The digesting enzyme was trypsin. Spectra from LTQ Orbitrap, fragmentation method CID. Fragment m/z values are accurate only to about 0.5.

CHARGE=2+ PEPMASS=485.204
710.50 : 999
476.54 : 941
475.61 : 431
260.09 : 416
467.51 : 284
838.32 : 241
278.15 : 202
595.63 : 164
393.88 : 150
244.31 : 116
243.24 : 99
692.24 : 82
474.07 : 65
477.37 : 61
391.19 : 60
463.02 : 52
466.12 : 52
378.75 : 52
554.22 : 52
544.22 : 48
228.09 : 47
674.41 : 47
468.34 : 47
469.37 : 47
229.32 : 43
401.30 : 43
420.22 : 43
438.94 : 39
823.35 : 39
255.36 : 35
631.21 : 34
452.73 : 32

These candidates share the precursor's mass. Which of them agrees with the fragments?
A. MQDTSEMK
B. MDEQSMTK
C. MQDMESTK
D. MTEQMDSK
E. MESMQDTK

A
Matched fragment ions of the b and y series: 8 for A, 4 for B, 5 for C, 2 for D and 2 for E.

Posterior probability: 99%
Peaks accounted for: b(2) (260.09), y(2) (278.15), parent-18^2 (476.54), b(6) (692.24), y(6) (710.50), b(7) (823.35), y(7) (838.32)